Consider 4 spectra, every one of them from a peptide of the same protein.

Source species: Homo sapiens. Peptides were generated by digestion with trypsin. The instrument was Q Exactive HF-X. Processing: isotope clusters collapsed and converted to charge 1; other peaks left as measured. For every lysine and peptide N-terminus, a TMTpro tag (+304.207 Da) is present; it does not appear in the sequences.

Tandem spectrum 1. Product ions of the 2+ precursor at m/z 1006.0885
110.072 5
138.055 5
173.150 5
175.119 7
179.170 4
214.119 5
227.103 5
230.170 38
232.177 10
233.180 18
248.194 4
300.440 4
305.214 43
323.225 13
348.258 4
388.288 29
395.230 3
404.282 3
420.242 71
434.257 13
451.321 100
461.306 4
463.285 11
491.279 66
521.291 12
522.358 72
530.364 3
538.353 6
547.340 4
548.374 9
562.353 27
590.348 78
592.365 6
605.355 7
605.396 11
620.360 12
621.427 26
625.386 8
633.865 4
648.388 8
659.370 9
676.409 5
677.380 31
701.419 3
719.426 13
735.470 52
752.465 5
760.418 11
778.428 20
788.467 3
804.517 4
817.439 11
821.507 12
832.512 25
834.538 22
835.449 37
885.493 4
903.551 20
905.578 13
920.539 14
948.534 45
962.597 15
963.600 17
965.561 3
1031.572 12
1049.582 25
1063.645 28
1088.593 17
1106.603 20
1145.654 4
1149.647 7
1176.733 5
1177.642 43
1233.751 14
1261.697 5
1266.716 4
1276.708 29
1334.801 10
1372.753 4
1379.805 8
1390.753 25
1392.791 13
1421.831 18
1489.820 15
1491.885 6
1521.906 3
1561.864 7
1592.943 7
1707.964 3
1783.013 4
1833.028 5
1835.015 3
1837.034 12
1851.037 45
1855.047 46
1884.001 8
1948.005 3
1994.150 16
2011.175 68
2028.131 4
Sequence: DAVSTGLTGAVNVAK (99%)
Identified fragments: 214.119 [int. VN] | 305.214 [intact tag] | 420.242 [b1] | 451.321 [y1] | 463.285 [a2] | 491.279 [b2] | 522.358 [y2] | 562.353 [a3] | 590.348 [b3] | 621.427 [y3] | 659.370 [b4-H2O] | 677.380 [b4] | 735.470 [y4] | 760.418 [b5-H2O] | 778.428 [b5] | 817.439 [b6-H2O] | 834.538 [y5] | 835.449 [b6] | 905.578 [y6] | 920.539 [a7] | 948.534 [b7] | 962.597 [y7] | 963.600 [y7 isotope] | 1031.572 [b8-H2O] | 1049.582 [b8] | 1063.645 [y8] | 1088.593 [b9-H2O] | 1106.603 [b9] | 1149.647 [a10] | 1176.733 [y9] | 1177.642 [b10] | 1233.751 [y10] | 1276.708 [b11] | 1334.801 [y11] | 1372.753 [b12-H2O] | 1390.753 [b12] | 1421.831 [y12] | 1489.820 [b13] | 2011.175 [parent]

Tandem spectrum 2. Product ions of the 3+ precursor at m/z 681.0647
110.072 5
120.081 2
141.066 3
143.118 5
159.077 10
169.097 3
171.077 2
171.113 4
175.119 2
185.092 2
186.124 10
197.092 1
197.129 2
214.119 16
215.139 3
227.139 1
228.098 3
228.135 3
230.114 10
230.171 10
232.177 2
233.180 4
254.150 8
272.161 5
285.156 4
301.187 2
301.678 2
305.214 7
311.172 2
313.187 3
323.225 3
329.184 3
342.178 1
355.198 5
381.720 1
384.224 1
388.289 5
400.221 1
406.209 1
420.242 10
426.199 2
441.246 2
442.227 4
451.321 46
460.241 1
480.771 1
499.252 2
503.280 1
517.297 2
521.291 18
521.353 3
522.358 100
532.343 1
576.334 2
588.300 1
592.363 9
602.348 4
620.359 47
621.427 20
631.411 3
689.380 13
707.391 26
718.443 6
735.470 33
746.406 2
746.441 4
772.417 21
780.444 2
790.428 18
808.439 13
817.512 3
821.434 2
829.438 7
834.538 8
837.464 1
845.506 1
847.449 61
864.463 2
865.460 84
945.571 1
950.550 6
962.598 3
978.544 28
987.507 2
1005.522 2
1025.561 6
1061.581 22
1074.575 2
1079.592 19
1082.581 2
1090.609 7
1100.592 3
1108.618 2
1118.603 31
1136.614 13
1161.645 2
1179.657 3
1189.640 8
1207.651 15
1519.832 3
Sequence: DTVSTGLTGAVNVAK (99%)
Identified fragments: 141.066 [int. TG-H2O] | 143.118 [int. GL-CO] | 159.077 [int. TG] | 171.113 [int. GL] | 186.124 [int. VN-CO] | 197.129 [int. LT-H2O] | 214.119 [int. VN] | 215.139 [int. LT] | 228.135 [int. GAV] | 230.114 [int. TGA] | 254.150 [int. TGL-H2O] | 272.161 [int. TGL] | 285.156 [int. AVN] | 305.214 [intact tag] | 313.187 [int. VNV] | 329.184 [int. GLTG] | 342.178 [int. GAVN] | 384.224 [int. AVNV] | 420.242 [b1] | 451.321 [y1] | 503.280 [b2-H2O] | 521.291 [b2] | 522.358 [y2] | 592.363 [a3] | 602.348 [b3-H2O] | 620.359 [b3] | 621.427 [y3] | 689.380 [b4-H2O] | 707.391 [b4] | 718.443 [y4-NH3] | 735.470 [y4] | 780.444 [a5] | 790.428 [b5-H2O] | 808.439 [b5] | 817.512 [y5-NH3] | 834.538 [y5] | 837.464 [a6] | 847.449 [b6-H2O] | 865.460 [b6] | 945.571 [y7-NH3] | 950.550 [a7] | 962.598 [y7] | 978.544 [b7] | 1061.581 [b8-H2O] | 1079.592 [b8] | 1108.618 [a9] | 1118.603 [b9-H2O] | 1136.614 [b9] | 1179.657 [a10] | 1189.640 [b10-H2O] | 1207.651 [b10] | 1519.832 [b13]

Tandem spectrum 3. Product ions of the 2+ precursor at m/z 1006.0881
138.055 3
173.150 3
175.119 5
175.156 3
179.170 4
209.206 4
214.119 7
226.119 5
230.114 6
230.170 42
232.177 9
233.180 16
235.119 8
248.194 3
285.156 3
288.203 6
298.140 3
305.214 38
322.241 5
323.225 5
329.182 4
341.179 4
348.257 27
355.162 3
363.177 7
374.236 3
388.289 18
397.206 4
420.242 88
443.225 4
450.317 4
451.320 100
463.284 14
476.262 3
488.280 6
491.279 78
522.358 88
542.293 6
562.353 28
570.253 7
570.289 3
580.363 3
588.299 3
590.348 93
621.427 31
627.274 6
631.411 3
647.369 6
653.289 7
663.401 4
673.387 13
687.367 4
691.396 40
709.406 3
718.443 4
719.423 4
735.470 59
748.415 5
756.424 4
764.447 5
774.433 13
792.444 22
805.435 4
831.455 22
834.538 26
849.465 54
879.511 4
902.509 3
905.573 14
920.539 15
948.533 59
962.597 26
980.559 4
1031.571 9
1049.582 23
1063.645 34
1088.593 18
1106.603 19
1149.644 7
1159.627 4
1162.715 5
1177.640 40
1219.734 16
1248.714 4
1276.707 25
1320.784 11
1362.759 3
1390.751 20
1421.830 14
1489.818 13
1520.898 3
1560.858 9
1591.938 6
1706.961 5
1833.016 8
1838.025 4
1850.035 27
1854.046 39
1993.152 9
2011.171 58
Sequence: DAVTTGVTGAVNVAK (99%)
Identified fragments: 214.119 [int. VN] | 230.114 [int. TGA] | 285.156 [int. AVN] | 305.214 [intact tag] | 329.182 [int. VTGA] | 420.242 [b1] | 451.320 [y1] | 463.284 [a2] | 491.279 [b2] | 522.358 [y2] | 562.353 [a3] | 590.348 [b3] | 621.427 [y3] | 663.401 [a4] | 673.387 [b4-H2O] | 691.396 [b4] | 718.443 [y4-NH3] | 735.470 [y4] | 764.447 [a5] | 774.433 [b5-H2O] | 792.444 [b5] | 831.455 [b6-H2O] | 834.538 [y5] | 849.465 [b6] | 905.573 [y6] | 920.539 [a7] | 948.533 [b7] | 962.597 [y7] | 1031.571 [b8-H2O] | 1049.582 [b8] | 1063.645 [y8] | 1088.593 [b9-H2O] | 1106.603 [b9] | 1149.644 [a10] | 1159.627 [b10-H2O] | 1162.715 [y9] | 1177.640 [b10] | 1219.734 [y10] | 1248.714 [a11] | 1276.707 [b11] | 1320.784 [y11] | 1362.759 [a12] | 1390.751 [b12] | 1421.830 [y12] | 1489.818 [b13] | 1520.898 [y13] | 1560.858 [b14] | 1591.938 [y14] | 2011.171 [parent]

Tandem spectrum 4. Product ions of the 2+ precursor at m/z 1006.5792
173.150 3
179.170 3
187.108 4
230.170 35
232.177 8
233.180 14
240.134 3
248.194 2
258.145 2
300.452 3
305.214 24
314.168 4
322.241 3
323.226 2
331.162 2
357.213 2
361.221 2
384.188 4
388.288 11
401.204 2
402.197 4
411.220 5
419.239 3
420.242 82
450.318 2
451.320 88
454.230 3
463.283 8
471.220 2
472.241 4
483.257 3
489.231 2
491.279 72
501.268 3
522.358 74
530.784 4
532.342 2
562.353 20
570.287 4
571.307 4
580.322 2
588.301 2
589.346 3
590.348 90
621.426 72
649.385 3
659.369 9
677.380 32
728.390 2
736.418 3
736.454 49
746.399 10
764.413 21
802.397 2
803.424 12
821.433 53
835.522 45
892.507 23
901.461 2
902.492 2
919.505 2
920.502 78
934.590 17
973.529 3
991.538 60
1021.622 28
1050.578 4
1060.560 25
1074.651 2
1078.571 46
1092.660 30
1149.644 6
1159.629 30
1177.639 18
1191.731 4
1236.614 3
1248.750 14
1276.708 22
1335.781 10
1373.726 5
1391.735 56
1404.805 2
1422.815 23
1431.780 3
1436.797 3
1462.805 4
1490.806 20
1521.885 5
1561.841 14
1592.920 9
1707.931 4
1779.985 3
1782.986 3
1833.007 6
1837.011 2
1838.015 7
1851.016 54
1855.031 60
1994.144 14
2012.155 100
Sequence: DAVSSGVASVVDVAK (99%)
Identified fragments: 187.108 [int. VS] | 240.134 [int. AVS-H2O] | 258.145 [int. AVS] | 305.214 [intact tag] | 331.162 [int. VSSG] | 357.213 [int. VASV] | 401.204 [int. SVVD] | 420.242 [b1] | 451.320 [y1] | 463.283 [a2] | 491.279 [b2] | 522.358 [y2] | 562.353 [a3] | 590.348 [b3] | 621.426 [y3] | 649.385 [a4] | 659.369 [b4-H2O] | 677.380 [b4] | 736.418 [a5] | 736.454 [y4] | 746.399 [b5-H2O] | 764.413 [b5] | 803.424 [b6-H2O] | 821.433 [b6] | 835.522 [y5] | 892.507 [a7] | 902.492 [b7-H2O] | 920.502 [b7] | 934.590 [y6] | 973.529 [b8-H2O] | 991.538 [b8] | 1021.622 [y7] | 1050.578 [a9] | 1060.560 [b9-H2O] | 1074.651 [y8-H2O] | 1078.571 [b9] | 1092.660 [y8] | 1149.644 [a10] | 1159.629 [b10-H2O] | 1177.639 [b10] | 1191.731 [y9] | 1248.750 [y10] | 1276.708 [b11] | 1335.781 [y11] | 1373.726 [b12-H2O] | 1391.735 [b12] | 1404.805 [y12-H2O] | 1422.815 [y12] | 1462.805 [a13] | 1490.806 [b13] | 1521.885 [y13] | 1561.841 [b14] | 1592.920 [y14] | 2012.155 [parent]

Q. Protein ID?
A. Perilipin-4 (PLIN4, Q96Q06).

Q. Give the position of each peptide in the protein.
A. DAVSSGVASVVDVAK (104-118), DTVSTGLTGAVNVAK (170-184), DAVSTGLTGAVNVAK (500-514), DAVTTGVTGAVNVAK (962-976).

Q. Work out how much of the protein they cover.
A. The peptides cover 60 of the 1371 residues, i.e. 4%.